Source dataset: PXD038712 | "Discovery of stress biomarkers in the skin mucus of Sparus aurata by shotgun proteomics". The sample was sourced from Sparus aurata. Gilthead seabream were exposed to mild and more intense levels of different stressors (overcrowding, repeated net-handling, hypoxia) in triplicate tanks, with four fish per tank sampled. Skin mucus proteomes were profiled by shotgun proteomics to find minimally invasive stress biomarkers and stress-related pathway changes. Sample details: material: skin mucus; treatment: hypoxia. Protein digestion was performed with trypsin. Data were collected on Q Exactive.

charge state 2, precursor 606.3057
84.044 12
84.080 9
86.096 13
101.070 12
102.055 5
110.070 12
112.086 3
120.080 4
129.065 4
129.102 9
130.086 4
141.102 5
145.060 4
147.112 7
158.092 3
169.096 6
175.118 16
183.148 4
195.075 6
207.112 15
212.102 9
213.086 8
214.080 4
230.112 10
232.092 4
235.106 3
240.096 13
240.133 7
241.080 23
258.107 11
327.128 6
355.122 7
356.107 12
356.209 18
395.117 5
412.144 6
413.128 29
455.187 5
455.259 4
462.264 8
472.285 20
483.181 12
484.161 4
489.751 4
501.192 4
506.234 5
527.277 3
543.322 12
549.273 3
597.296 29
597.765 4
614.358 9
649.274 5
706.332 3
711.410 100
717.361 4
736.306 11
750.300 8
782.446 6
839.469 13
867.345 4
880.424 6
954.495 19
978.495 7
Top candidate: QEDGAPAAPISR, probability 99%
Modified residues: none; Formula: C50H82N16O19; Monoisotopic mass: 1210.5942 Da; Precursor mass error: +2.2 ppm; Bond coverage: 8 of 11; Source protein: Vasodilator-stimulated phosphoprotein (vaspb, A0A671V2Q8); Residues: 268-279; Protein's organism: Sparus aurata; Neutral mass: 1210.597 Da
What each peak is:
84.044 12 <immonium E-18>
84.080 9 <unassigned>
86.096 13 <immonium L/I>
101.070 12 <a1>
102.055 5 <immonium E>
110.070 12 <unassigned>
112.086 3 <immonium R-17>
120.080 4 <unassigned>
129.065 4 <internal GA>
129.102 9 <unassigned>
130.086 4 <unassigned>
141.102 5 <internal AP-28>
145.060 4 <unassigned>
147.112 7 <unassigned>
158.092 3 <y1-17>
169.096 6 <internal AP>
175.118 16 <y1>
183.148 4 <unassigned>
195.075 6 <unassigned>
207.112 15 <unassigned>
212.102 9 <unassigned>
213.086 8 <unassigned>
214.080 4 <unassigned>
230.112 10 <a2>
232.092 4 <unassigned>
235.106 3 <unassigned>
240.096 13 <b2-18>
240.133 7 <internal APA>
241.080 23 <b2-17>
258.107 11 <b2>
327.128 6 <unassigned>
355.122 7 <b3-18>
356.107 12 <b3-17>
356.209 18 <y7^2+>
395.117 5 <unassigned>
412.144 6 <b4-18>
413.128 29 <b4-17>
455.187 5 <unassigned>
455.259 4 <y4-17>
462.264 8 <unassigned>
472.285 20 <y4>
483.181 12 <b5-18>
484.161 4 <b5-17>
489.751 4 <unassigned>
501.192 4 <b5>
506.234 5 <unassigned>
527.277 3 <unassigned>
543.322 12 <y5>
549.273 3 <unassigned>
597.296 29 <precursor-18^2+>
597.765 4 <unassigned>
614.358 9 <y6>
649.274 5 <unassigned>
706.332 3 <unassigned>
711.410 100 <y7>
717.361 4 <unassigned>
736.306 11 <unassigned>
750.300 8 <unassigned>
782.446 6 <y8>
839.469 13 <y9>
867.345 4 <unassigned>
880.424 6 <unassigned>
954.495 19 <y10>
978.495 7 <unassigned>
Likely co-fragmented peptide: RFSDEDLSSR, 2+, precursor 606.29. Ions: 462.264 [y4]; 506.234 [b4]; 706.332 [y6]; 750.300 [b6]